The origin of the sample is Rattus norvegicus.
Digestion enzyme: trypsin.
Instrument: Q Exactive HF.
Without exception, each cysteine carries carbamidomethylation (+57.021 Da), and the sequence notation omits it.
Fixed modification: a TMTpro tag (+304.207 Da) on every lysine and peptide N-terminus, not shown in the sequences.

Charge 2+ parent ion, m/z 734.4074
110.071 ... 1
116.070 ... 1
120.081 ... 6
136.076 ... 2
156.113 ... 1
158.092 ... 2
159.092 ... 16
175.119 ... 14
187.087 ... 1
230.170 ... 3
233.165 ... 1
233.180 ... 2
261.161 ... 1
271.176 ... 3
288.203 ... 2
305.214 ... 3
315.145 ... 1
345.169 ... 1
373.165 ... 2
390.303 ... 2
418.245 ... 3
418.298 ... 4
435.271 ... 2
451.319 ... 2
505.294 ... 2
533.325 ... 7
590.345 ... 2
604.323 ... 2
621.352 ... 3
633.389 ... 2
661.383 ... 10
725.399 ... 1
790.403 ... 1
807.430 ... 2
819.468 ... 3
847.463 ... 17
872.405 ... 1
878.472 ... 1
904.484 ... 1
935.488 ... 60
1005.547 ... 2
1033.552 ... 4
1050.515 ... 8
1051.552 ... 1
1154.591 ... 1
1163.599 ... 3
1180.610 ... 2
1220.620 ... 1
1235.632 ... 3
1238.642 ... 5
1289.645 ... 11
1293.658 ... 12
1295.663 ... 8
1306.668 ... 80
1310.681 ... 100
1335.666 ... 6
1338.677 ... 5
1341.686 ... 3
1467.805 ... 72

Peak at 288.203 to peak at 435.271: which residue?
Taking the difference yields 147.068, in agreement with phenylalanine (F), residue mass 147.068.

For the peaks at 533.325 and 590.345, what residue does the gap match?
Measured gap 57.020 versus residue mass 57.021: a match to glycine (G).

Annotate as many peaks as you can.
imm F 120.081; y1-17 158.092; imm W 159.092; y1 175.119; y2-17 271.176; y2 288.203; whole tag 305.214; int GAW 315.145; a1 390.303; y3-17 418.245; b1 418.298; y3 435.271; b2 533.325; b3 590.345; y4-17 604.323; y4 621.352; a4 633.389; b4 661.383; precursor-18^2 725.399; y5-17 790.403; y5 807.430; a5 819.468; b5 847.463; y6 878.472; y7 935.488; y8 1050.515; b7 1180.610; precursor 1467.805

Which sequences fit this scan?
LDGAWWFLR
Confidence: 0.99

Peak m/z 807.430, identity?
m/z 807.430, ion y5, the last 5 residues (WWFLR), charge 1+.